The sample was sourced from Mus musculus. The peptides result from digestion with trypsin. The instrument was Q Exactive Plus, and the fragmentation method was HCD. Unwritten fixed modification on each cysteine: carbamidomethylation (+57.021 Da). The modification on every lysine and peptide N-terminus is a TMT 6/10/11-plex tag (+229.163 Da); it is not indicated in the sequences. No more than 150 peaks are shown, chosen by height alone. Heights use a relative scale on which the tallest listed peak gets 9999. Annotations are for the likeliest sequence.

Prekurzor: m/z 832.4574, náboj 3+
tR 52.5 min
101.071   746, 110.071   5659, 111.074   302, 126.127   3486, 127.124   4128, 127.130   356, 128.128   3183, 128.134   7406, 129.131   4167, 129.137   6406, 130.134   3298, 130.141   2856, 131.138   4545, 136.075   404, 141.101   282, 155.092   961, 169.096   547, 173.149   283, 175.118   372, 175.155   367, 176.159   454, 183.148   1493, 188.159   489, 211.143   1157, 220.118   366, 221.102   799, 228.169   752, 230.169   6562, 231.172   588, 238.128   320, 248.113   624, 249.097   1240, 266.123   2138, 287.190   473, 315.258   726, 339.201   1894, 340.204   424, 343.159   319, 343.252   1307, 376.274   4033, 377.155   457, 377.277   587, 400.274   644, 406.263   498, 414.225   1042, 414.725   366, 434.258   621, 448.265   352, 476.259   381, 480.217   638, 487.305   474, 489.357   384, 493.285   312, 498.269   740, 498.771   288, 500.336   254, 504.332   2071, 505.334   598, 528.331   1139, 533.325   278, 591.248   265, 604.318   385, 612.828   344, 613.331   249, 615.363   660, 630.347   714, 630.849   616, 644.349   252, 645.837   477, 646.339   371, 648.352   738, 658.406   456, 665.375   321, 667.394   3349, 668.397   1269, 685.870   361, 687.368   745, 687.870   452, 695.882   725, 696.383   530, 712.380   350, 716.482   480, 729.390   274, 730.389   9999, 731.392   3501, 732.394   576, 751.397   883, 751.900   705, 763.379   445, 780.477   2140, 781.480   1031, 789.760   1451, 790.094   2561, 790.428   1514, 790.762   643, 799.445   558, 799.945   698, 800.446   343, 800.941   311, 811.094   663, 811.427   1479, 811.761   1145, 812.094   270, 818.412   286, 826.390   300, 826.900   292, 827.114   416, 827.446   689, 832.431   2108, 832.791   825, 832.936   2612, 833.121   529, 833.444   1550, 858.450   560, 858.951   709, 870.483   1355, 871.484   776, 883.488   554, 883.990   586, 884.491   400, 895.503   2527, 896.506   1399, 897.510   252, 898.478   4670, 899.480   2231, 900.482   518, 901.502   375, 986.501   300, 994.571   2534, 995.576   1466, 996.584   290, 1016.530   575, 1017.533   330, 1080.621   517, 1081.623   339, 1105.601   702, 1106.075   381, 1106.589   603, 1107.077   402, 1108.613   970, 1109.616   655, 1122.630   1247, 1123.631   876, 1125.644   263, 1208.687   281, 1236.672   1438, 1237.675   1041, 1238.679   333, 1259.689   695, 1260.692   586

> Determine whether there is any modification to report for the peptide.
None.

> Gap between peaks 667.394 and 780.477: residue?
The spacing of 113.083 matches leucine or isoleucine (L/I), whose residue mass is 113.084.

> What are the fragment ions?
101.071 is immonium Q, 110.071 is immonium H, 111.074 is immonium H 13C, 126.127 is reporter, 127.124 is reporter, 127.130 is reporter, 128.128 is reporter, 128.134 is reporter, 129.131 is reporter, 129.137 is reporter, 130.134 is reporter, 130.141 is reporter, 131.138 is reporter, 136.075 is immonium Y, 141.101 is int(PA-CO), 169.096 is int(PA), 183.148 is int(PL-CO), 211.143 is int(PL), 230.169 is cleaved tag, 231.172 is cleaved tag 13C, 238.128 is int(QH-CO), 266.123 is int(QH), 315.258 is a(1), 339.201 is int(PLQ), 340.204 is int(PLQ) 13C, 343.159 is int(QVD), 343.252 is b(1), 376.274 is y(1), 377.277 is y(1) 13C, 400.274 is b(2), 476.259 is int(PLQH), 480.217 is int(HQVD), 487.305 is y(2)-NH3, 500.336 is a(3), 504.332 is y(2), 505.334 is y(2) 13C, 528.331 is b(3), 604.318 is int(PLQHQ), 615.363 is b(4), 630.347 is y(8) 2+, 630.849 is y(8) 2+ 13C, 644.349 is int(PAPLQH), 667.394 is y(3), 668.397 is y(3) 13C, 685.870 is y(9)-NH3 2+, 687.368 is b(11) 2+, 687.870 is b(11) 2+ 13C, 712.380 is b(5)-H2O, 730.389 is b(5), 731.392 is b(5) 13C, 732.394 is b(5) 13C2, 751.397 is b(12) 2+, 751.900 is b(12) 2+ 13C, 780.477 is y(4), 781.480 is y(4) 13C, 799.445 is y(11) 2+, 799.945 is y(11) 2+ 13C, 800.446 is y(11) 2+ 13C2, 800.941 is y(11) 2+ 13C3, 827.446 is b(6), 858.450 is b(14) 2+, 858.951 is b(14) 2+ 13C, 870.483 is a(7), 871.484 is a(7) 13C, 883.488 is y(13) 2+, 883.990 is y(13) 2+ 13C, 884.491 is y(13) 2+ 13C2, 895.503 is y(5), 896.506 is y(5) 13C, 897.510 is y(5) 13C2, 898.478 is b(7), 899.480 is b(7) 13C, 900.482 is b(7) 13C2, 994.571 is y(6), 995.576 is y(6) 13C, 996.584 is y(6) 13C2, 1080.621 is a(9), 1081.623 is a(9) 13C, 1105.601 is y(7)-NH3, 1108.613 is b(9), 1109.616 is b(9) 13C, 1122.630 is y(7), 1123.631 is y(7) 13C, 1236.672 is b(10), 1237.675 is b(10) 13C, 1238.679 is b(10) 13C2, 1259.689 is y(8), 1260.692 is y(8) 13C

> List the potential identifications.
LGQSDPAPLQHQVDIYQK - 0.99

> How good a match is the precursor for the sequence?
Theory gives m/z 832.4601; the error is then -3.3 ppm.

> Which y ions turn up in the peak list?
y1, y2, y3, y4, y5, y6, y7, y8, y11 and y13.

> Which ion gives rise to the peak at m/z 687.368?
You are looking at b(11) 2+ at m/z 687.368, which corresponds to the first 11 residues (LGQSDPAPLQH), charge 2+.